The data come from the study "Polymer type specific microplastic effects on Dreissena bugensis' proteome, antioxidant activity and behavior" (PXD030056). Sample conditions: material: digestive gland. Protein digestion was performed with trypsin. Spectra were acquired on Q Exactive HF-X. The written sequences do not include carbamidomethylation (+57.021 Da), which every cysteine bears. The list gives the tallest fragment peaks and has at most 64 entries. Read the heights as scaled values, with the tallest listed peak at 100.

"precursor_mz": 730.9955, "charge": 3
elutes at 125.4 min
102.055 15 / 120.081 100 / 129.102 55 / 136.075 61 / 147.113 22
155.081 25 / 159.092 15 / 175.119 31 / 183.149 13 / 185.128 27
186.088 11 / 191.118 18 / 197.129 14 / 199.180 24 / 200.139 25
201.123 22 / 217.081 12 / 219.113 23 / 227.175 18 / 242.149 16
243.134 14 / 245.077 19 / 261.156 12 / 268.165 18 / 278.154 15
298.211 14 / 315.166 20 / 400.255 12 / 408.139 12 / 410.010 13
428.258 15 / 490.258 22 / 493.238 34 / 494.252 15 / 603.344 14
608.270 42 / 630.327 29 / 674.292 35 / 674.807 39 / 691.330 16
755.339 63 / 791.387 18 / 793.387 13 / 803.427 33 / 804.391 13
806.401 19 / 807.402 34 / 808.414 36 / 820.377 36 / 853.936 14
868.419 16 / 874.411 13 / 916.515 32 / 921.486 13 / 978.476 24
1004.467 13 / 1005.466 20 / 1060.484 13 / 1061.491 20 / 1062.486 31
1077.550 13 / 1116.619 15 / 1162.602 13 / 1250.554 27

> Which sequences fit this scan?
ISNITEEEYDELFDTNMK
Certainty: 0.99
Close rivals: nothing close

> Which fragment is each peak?
y(1) = 147.113 | y(2) = 278.154 | y(5) = 608.270 | y(6) = 755.339 | y(7) = 868.419 | b(2) = 201.123 | b(3) = 315.166 | y(1)-H2O = 129.102 | internal-EYD = 408.139 | immonium E = 102.055 | immonium F = 120.081 | immonium Y = 136.075

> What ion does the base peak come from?
m/z 120.081 corresponds to immonium F, i.e. the immonium ion of phenylalanine.